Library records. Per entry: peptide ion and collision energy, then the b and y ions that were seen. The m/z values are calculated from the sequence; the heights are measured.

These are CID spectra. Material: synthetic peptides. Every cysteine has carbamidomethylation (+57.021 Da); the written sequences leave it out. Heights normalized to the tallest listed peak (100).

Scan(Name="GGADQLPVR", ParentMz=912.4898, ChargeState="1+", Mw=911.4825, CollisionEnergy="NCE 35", mz=np.array([274.187, 301.114, 371.240, 429.173, 484.324, 542.257, 612.383, 639.310, 727.410, 738.378, 798.447, 855.468]), intensity=np.array([1, 1, 5, 1, 5, 2, 100, 1, 2, 1, 1, 1]), annotation=["y2", "b4", "y3", "b5", "y4", "b6", "y5", "b7", "y6", "b8", "y7", "y8"])

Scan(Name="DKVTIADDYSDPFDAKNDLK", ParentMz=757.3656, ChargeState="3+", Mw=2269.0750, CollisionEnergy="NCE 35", mz=np.array([244.129, 245.137, 260.197, 279.168, 309.184, 343.198, 344.703, 372.200, 375.224, 402.217, 444.245, 475.751, 489.267, 511.245, 524.277, 557.329, 581.791, 612.275, 617.362, 625.307, 628.366, 688.399, 706.838, 734.336, 743.393, 764.352, 791.849, 803.426, 821.865, 827.368, 857.384, 858.420, 891.415, 913.926, 948.437, 950.494, 964.450, 1005.950, 1013.984, 1021.484, 1047.547, 1062.492, 1078.031, 1108.516, 1162.574, 1223.543, 1249.606, 1320.595, 1412.669, 1467.664, 1527.696, 1582.691, 1642.723, 1653.728, 1713.760, 1781.823]), intensity=np.array([4, 1, 12, 1, 1, 8, 3, 1, 1, 1, 3, 1, 3, 1, 42, 9, 2, 1, 3, 2, 4, 8, 6, 1, 3, 8, 2, 7, 16, 1, 49, 20, 1, 25, 4, 3, 100, 69, 75, 3, 21, 4, 1, 3, 2, 26, 2, 1, 1, 1, 1, 2, 1, 1, 1, 1]), annotation=["b2", "y4^2", "y2", "b5^2", "y5^2", "b3", "y6^2", "b7^2", "y3", "y7^2", "b4", "y8^2", "y4", "b9^2", "y9^2", "b5", "y10^2", "b11^2", "y5", "y11^2", "b6", "y6", "y12^2", "b13^2", "b7", "y13^2", "b14^2", "y7", "y14^2", "b15^2", "y15^2", "b8", "b16^2", "y16^2", "b17^2", "y8", "y17^2", "b18^2", "y18^2", "b9", "y9", "b19^2", "y19^2", "b10", "y10", "b11", "y11", "b12", "y12", "b13", "y13", "b14", "y14", "b15", "y15", "b16"])

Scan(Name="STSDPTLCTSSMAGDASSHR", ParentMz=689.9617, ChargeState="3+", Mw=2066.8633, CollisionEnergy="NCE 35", mz=np.array([200.109, 276.119, 279.143, 312.178, 336.657, 365.167, 391.146, 399.210, 400.686, 466.206, 486.242, 488.199, 509.722, 553.238, 557.279, 589.246, 603.762, 672.306, 683.777, 702.330, 729.327, 740.319, 790.843, 800.365, 839.370, 862.361, 896.883, 931.405, 940.399, 947.383, 963.409, 990.923, 1018.437, 1050.441, 1105.469, 1137.473, 1206.517, 1268.513, 1366.547, 1511.599]), intensity=np.array([1, 1, 1, 1, 1, 1, 8, 1, 1, 1, 1, 1, 1, 1, 1, 1, 2, 9, 7, 1, 2, 2, 5, 2, 89, 1, 21, 5, 100, 1, 1, 1, 1, 1, 1, 1, 1, 1, 1, 1]), annotation=["y3^2", "b3", "y5^2", "y2", "y6^2", "y7^2", "b4", "y3", "y8^2", "y9^2", "y4", "b5", "y10^2", "y11^2", "y5", "b6", "y12^2", "y6", "y13^2", "b7", "y7", "y14^2", "y15^2", "y8", "y16^2", "b8", "y17^2", "y9", "y18^2", "b19^2", "b9", "y19^2", "y10", "b10", "y11", "b11", "y12", "b12", "y13", "b15"])

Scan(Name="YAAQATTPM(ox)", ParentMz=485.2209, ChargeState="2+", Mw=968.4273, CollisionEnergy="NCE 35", mz=np.array([166.053, 235.108, 263.106, 306.145, 364.154, 434.203, 465.201, 505.241, 536.238, 606.288, 664.297, 707.336, 735.334, 804.389, 806.371]), intensity=np.array([13, 3, 30, 2, 98, 11, 12, 9, 12, 100, 1, 18, 1, 13, 1]), annotation=["y1", "b2", "y2", "b3", "y3", "b4", "y4", "b5", "y5", "b6", "y6", "b7", "y7", "b8", "y8"])

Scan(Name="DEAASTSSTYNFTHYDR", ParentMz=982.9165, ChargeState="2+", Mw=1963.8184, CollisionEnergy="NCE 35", mz=np.array([290.146, 316.114, 387.151, 453.209, 474.183, 558.249, 575.231, 590.268, 652.289, 662.263, 691.316, 695.805, 746.329, 749.295, 789.845, 825.363, 838.347, 838.384, 850.342, 860.882, 925.403, 952.427, 1013.406, 1115.490, 1127.449, 1216.538, 1274.517, 1303.570, 1375.565, 1390.602, 1491.650, 1512.624, 1578.682, 1649.719, 1675.687, 1720.756, 1790.714]), intensity=np.array([4, 17, 13, 37, 10, 3, 5, 68, 7, 5, 84, 12, 26, 3, 64, 53, 49, 49, 4, 77, 78, 100, 3, 74, 3, 57, 16, 74, 5, 78, 39, 19, 33, 5, 12, 2, 14]), annotation=["y2", "b3", "b4", "y3", "b5", "y8^2", "b6", "y4", "y10^2", "b7", "y5", "y11^2", "y12^2", "b8", "y13^2", "y14^2", "b15^2", "y6", "b9", "y15^2", "y16^2", "y7", "b10", "y8", "b11", "y9", "b12", "y10", "b13", "y11", "y12", "b14", "y13", "y14", "b15", "y15", "b16"])

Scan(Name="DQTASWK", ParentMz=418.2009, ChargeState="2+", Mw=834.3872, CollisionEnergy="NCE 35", mz=np.array([147.113, 244.093, 246.134, 296.658, 333.192, 345.140, 360.687, 420.224, 491.261, 503.210, 592.309, 689.289, 720.367]), intensity=np.array([3, 44, 1, 1, 4, 7, 2, 1, 26, 1, 100, 1, 1]), annotation=["y1", "b2", "y4^2", "y5^2", "y2", "b3", "y6^2", "y3", "y4", "b5", "y5", "b6", "y6"])

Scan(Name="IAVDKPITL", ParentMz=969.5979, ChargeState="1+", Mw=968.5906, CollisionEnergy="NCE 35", mz=np.array([284.197, 399.224, 443.286, 527.319, 571.381, 624.372, 686.408, 737.456, 785.477, 838.503, 856.514]), intensity=np.array([3, 50, 21, 55, 41, 15, 31, 73, 18, 100, 17]), annotation=["b3", "b4", "y4", "b5", "y5", "b6", "y6", "b7", "y7", "b8", "y8"])